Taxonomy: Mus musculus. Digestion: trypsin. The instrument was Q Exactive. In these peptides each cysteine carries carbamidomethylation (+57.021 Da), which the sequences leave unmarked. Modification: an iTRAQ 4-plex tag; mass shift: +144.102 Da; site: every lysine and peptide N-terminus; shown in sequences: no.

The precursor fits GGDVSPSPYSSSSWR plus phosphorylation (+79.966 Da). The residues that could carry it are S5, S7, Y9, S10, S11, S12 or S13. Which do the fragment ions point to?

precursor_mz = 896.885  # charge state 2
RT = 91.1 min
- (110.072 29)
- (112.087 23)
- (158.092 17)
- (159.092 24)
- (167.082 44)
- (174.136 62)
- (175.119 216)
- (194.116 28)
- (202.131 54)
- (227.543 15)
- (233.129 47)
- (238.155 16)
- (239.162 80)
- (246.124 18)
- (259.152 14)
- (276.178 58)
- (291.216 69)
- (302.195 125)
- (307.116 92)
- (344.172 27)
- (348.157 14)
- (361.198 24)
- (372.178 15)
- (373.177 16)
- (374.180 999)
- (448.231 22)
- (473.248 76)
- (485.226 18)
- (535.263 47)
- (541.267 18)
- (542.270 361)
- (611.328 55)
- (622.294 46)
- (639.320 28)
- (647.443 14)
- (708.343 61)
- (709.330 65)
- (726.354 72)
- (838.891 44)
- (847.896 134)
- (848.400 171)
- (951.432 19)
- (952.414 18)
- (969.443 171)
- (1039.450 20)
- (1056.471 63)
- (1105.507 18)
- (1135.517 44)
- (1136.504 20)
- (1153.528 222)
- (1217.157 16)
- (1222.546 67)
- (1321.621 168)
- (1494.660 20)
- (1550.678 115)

The position is S5, as in GGDVS[+79.9663]PSPYSSSSWR. Looking at y9 at 1056.471 and y10 at 1153.528, the match is with S5, not with S7. y8 at 969.443, y9 at 1056.471 and y10 at 1153.528 will fit S5 but will not fit Y9. The site that agrees with y6 at 709.330, y8 at 969.443 and y10 at 1153.528 is S5 and not S10.

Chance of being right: 99%
Assigned peaks: [(112.087, "imm R-NH3"), (158.092, "y1-NH3"), (159.092, "imm W"), (174.136, "a1"), (175.119, "y1"), (202.131, "b1"), (259.152, "b2"), (344.172, "y2-NH3"), (348.157, "internal-SPY"), (361.198, "y2"), (374.180, "b3"), (448.231, "y3"), (473.248, "b4"), (485.226, "y8^2"), (535.263, "y4"), (542.270, "b5-H3PO4"), (622.294, "y5"), (639.320, "b6-H3PO4"), (709.330, "y6"), (726.354, "b7-H3PO4"), (847.896, "precursor-H3PO4^2"), (848.400, "precursor-H3PO4^2 iso1"), (951.432, "y8-H2O"), (952.414, "y8-NH3"), (969.443, "y8"), (1039.450, "y9-NH3"), (1056.471, "y9"), (1135.517, "y10-H2O"), (1136.504, "y10-NH3"), (1153.528, "y10"), (1222.546, "y11-H3PO4"), (1321.621, "y12-H3PO4")]